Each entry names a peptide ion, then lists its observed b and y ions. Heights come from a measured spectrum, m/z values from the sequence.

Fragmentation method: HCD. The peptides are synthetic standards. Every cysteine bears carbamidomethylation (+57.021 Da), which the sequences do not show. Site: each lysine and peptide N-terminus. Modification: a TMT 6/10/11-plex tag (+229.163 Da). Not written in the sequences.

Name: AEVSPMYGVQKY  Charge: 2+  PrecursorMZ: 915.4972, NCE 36
182.081|8 (y1+)
301.207|35 (b1+)
430.250|100 (b2+)
529.318|52 (b3+)
539.339|35 (y2+)
616.350|73 (b4+)
667.398|35 (y3+)
713.403|8 (b5+)
766.466|15 (y4+)
823.488|38 (y5+)
824.960|12 (b11++)
844.444|25 (b6+)
986.551|22 (y6+)
1007.507|12 (b7+)
1064.528|27 (b8+)
1117.591|8 (y7+)
1163.597|18 (b9+)
1214.644|43 (y8+)
1291.655|8 (b10+)
1301.676|20 (y9+)
1400.745|10 (y10+)

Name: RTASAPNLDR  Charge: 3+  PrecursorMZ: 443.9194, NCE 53
175.119|100 (y1+)
193.639|10 (b1++)
244.163|5 (b2++)
279.682|2 (b3++)
290.146|8 (y2+)
323.198|15 (b4++)
358.716|14 (b5++)
386.271|5 (b1+)
403.230|8 (y3+)
407.243|2 (b6++)
464.264|5 (b7++)
487.319|2 (b2+)
517.273|18 (y4+)
558.356|4 (b3+)
614.326|10 (y5+)
645.388|8 (b4+)
716.425|5 (b5+)
772.395|2 (y7+)

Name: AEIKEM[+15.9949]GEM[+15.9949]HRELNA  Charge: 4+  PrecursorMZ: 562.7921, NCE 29
204.098|22 (y2+)
370.196|11 (y6++)
430.250|11 (b2+)
443.714|30 (y7++)
450.800|33 (b4++)
515.321|52 (b5++)
549.614|11 (b10+++)
588.839|30 (b6++)
601.648|15 (b11+++)
602.326|26 (y5+)
617.349|30 (b7++)
644.662|37 (b12+++)
681.871|67 (b8++)
682.357|93 (b13+++)
720.371|100 (b14+++)
739.385|26 (y6+)
755.388|15 (b9++)
886.420|15 (y7+)

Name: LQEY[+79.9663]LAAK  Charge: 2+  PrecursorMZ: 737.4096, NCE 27
343.254|100 (b1+)
376.276|73 (y1+)
447.313|40 (y2+)
471.313|48 (b2+)
518.350|20 (y3+)
566.286|6 (y7++)
600.355|27 (b3+)
631.434|12 (y4+)
843.385|7 (b4+)
874.464|14 (y5+)
1003.506|11 (y6+)
1098.543|17 (b7+)
1131.565|3 (y7+)

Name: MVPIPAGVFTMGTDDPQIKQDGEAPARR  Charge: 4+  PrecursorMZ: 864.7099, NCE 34
175.119|9 (y1+)
285.677|8 (y5++)
361.211|10 (b1+)
378.709|26 (y7++)
460.279|34 (b2+)
499.310|2 (y4+)
557.332|5 (b3+)
565.655|100 (y13+++)
570.347|5 (y5+)
603.997|5 (y14+++)
670.416|73 (b4+)
738.709|1 (y18+++)
756.411|14 (y7+)
772.392|1 (y19+++)
821.415|7 (y20+++)
838.506|6 (b6+)
847.979|78 (y13++)
854.438|2 (y21+++)
895.527|33 (b7+)
905.492|10 (y14++)
929.475|11 (y24+++)
963.006|5 (y15++)
994.596|13 (b8+)
1013.529|3 (y16++)
1042.040|21 (y17++)
1107.560|13 (y18++)
1158.084|14 (y19++)
1231.618|11 (y20++)
1309.663|2 (y22++)
1393.708|2 (y24++)
1761.875|3 (b15+)

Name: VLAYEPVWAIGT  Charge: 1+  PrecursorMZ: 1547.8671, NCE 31
329.239|15 (b1+)
442.323|22 (b2+)
513.360|40 (b3+)
676.423|39 (b4+)
743.409|2 (y7+)
805.466|100 (b5+)
902.518|19 (b6+)
1001.587|34 (b7+)
1187.666|17 (b8+)
1258.703|22 (b9+)
1371.787|8 (b10+)
1428.809|2 (b11+)

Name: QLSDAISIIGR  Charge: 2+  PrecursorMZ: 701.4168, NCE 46
175.119|59 (y1+)
232.140|19 (y2+)
345.224|15 (y3+)
358.229|65 (b1+)
458.309|9 (y4+)
471.313|21 (b2+)
545.341|12 (y5+)
558.345|10 (b3+)
658.425|5 (y6+)
673.372|100 (b4+)
729.462|61 (y7+)
744.409|70 (b5+)
844.489|5 (y8+)
857.493|20 (b6+)
931.521|10 (y9+)
944.525|19 (b7+)
1044.605|9 (y10+)
1057.609|1 (b8+)

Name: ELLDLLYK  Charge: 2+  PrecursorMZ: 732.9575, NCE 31
359.213|40 (b1+)
376.276|33 (y1+)
472.297|35 (b2+)
539.339|44 (y2+)
585.381|28 (b3+)
652.423|37 (y3+)
700.408|100 (b4+)
765.507|82 (y4+)
813.492|37 (b5+)
880.534|33 (y5+)
926.576|38 (b6+)
993.618|31 (y6+)
1089.639|22 (b7+)
1106.702|35 (y7+)

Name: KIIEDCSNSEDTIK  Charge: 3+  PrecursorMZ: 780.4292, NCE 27
294.218|5 (b1++)
350.760|10 (b2++)
376.276|52 (y1+)
407.302|19 (b3++)
471.823|20 (b4++)
489.360|21 (y2+)
529.337|100 (b5++)
587.428|4 (b1+)
590.407|43 (y3+)
609.352|23 (b6++)
652.868|24 (b7++)
700.512|3 (b2+)
705.434|44 (y4+)
709.889|51 (b8++)
753.405|37 (b9++)
813.596|4 (b3+)
817.927|34 (b10++)
834.477|22 (y5+)
875.440|57 (b11++)
921.509|22 (y6+)
925.964|19 (b12++)
942.639|3 (b4+)
982.506|11 (b13++)
1035.552|7 (y7+)
1057.666|5 (b5+)
1122.584|5 (y8+)
1282.615|12 (y9+)